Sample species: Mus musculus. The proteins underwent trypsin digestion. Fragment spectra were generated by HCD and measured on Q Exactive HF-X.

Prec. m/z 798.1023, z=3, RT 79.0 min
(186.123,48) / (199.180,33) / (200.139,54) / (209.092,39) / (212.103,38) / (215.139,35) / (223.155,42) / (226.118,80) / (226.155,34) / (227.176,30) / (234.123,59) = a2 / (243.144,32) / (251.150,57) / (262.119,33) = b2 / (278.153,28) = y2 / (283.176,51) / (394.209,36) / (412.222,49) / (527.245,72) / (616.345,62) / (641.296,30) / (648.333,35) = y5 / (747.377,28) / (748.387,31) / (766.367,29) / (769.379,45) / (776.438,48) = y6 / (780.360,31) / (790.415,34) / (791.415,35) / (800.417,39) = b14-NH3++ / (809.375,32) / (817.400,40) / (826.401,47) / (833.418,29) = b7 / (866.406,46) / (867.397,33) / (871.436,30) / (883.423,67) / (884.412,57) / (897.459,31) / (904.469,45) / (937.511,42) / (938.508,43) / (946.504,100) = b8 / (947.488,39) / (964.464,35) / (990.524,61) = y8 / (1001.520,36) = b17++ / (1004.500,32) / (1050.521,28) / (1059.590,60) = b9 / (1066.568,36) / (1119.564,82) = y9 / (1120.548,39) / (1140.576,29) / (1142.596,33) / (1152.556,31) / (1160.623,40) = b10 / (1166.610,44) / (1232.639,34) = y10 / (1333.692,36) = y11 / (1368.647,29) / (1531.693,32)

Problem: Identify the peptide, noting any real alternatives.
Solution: NFLNRTSLLTLEDVKQELMK
Estimated confidence: very high
Close rivals: none